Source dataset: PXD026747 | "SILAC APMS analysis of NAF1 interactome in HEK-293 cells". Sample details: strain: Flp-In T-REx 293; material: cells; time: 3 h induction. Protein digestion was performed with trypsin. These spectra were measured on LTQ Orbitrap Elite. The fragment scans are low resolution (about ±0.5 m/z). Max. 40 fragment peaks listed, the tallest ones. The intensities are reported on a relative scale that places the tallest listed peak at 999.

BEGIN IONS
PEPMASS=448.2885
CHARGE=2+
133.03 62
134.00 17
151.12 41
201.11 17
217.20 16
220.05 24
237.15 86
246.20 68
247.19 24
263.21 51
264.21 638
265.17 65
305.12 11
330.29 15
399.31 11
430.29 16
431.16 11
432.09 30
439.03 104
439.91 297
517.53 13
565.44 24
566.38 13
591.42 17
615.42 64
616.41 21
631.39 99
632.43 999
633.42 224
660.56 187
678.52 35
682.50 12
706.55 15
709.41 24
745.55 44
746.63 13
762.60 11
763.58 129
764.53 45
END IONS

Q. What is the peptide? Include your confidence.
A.
  K(+4.03)GDIVDIK(+4.03) | near certain, 99%

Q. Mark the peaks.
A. y1 151.12; y2-18 246.20; y2 264.21; prec-18^2+ 439.03; b6-17 615.42; b6-17 isotope 616.41; b6 632.43; b6 isotope 633.42; y7 763.58; y7 isotope 764.53

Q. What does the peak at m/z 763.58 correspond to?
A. The peak at m/z 763.58 belongs to y7, i.e. the last 7 residues (GDIVDIK), charge 1+.

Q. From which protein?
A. Large ribosomal subunit protein eL21 (RPL21, P46778), residues 36 to 43.